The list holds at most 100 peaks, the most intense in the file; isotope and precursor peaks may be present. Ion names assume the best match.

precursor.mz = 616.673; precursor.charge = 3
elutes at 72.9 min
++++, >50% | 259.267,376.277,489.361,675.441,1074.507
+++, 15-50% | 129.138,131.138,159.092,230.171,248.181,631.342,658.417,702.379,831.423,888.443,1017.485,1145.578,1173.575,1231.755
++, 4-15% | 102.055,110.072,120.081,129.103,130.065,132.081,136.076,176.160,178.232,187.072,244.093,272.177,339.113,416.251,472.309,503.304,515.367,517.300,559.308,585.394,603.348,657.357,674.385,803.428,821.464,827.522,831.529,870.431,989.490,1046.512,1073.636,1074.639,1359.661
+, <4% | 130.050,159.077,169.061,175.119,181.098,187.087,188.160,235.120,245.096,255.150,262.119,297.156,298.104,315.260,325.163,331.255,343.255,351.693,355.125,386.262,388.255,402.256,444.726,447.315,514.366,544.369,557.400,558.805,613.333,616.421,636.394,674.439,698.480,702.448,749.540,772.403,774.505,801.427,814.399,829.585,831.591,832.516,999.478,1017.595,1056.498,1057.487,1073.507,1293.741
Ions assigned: 376.277 y1 +K[+229.1629], 489.361 y2 +I, 675.441 y3 +W, 774.505 y4 +V, 831.529 y5 +G, 1017.595 y7 +GE, 416.251 b1 +[+229.1629]-W, 517.300 b2 +T, 631.342 b3 +N, 702.379 b4 +A, 831.423 b5 +E, 888.443 b6 +G, 1017.485 b7 +E, 1074.507 b8 +G, 1173.575 b9 +V, 1359.661 b10 +W, 658.417 y3-17, 657.357 y10-18^2+, 613.333 b3-18, 814.399 b5-17, 870.431 b6-18, 999.478 b7-18, 1056.498 b8-18, 1057.487 b8-17, 388.255 a1, 603.348 a3, 674.385 a4, 803.428 a5, 989.490 a7, 1046.512 a8, 1145.578 a9, 159.077 internal-EG-28, 169.061 internal-EG-18, 187.072 internal-EG, 244.093 internal-GEG, 102.055 immonium E, 159.092 immonium W, 230.171 cleaved tag, 129.138 reporter, 131.138 reporter, 245.096 internal-GEG iso1
Interpretation: [+229.1629]-WTNAEGEGVWIK[+229.1629] (secure, 99%)
Mods: a TMT 6/10/11-plex tag on the N-terminus and a TMT 6/10/11-plex tag on K12
Theoretical neutral mass: 1846.9983 Da
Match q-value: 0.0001
Source protein: Vegetative catalase (katA, P26901)
Protein positions: 201-212
Order not shown by the fragments: none

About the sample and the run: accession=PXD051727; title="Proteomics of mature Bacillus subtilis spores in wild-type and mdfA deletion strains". The biological material was derived from Bacillus subtilis PY79. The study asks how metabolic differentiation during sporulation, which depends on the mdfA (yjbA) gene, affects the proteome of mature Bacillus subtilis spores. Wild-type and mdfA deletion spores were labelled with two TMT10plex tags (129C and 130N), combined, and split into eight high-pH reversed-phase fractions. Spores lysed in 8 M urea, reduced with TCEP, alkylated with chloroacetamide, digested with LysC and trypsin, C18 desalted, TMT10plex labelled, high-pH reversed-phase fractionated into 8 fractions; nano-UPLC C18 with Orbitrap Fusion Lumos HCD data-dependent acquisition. The sample: strain: PY79; material: mature spores; extract: high pH reversed-phase peptide fraction; fraction: 5. The protease used was trypsin.